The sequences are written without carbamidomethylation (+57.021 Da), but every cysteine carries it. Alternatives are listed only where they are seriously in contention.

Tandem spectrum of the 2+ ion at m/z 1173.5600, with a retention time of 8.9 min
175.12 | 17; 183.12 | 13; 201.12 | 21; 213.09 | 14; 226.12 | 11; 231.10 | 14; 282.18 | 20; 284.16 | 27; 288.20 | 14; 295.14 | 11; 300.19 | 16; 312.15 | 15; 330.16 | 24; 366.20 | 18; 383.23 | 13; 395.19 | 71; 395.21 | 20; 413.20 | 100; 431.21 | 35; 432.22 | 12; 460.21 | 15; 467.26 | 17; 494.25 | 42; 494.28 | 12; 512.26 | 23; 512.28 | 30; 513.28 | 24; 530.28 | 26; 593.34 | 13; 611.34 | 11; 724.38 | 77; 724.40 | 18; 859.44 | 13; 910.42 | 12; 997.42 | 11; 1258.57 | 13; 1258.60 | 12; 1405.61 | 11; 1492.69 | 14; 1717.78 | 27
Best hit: ETVTVVPGASFFNSADSFAMIR
Confidence: 0.90
Mods: none
Molecular formula: C105H160N26O33S
Calculated monoisotopic mass: 2345.1362 Da
Intensity explained: 55%
Bonds covered: 10 of 21
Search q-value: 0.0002
Stretches of unproven order: E1-T2, P7-A9, S10-F11, F12-D16, S17-M20
Peak annotations:
m/z 175.12: y1
m/z 288.20: y2
m/z 724.38: y6
m/z 1258.60: y11
m/z 1492.69: y13
m/z 1717.78: y16
m/z 231.10: b2
m/z 330.16: b3
m/z 431.21: b4
m/z 530.28: b5
m/z 213.09: b2-H2O
m/z 312.15: b3-H2O
m/z 413.20: b4-H2O
m/z 512.28: b5-H2O
m/z 611.34: b6-H2O
m/z 201.12: int TV
m/z 226.12: int PGA
m/z 282.18: int VTV-H2O
m/z 300.19: int VTV

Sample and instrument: Sample details: organism: Helicobacter pylori. Proteolysis: trypsin.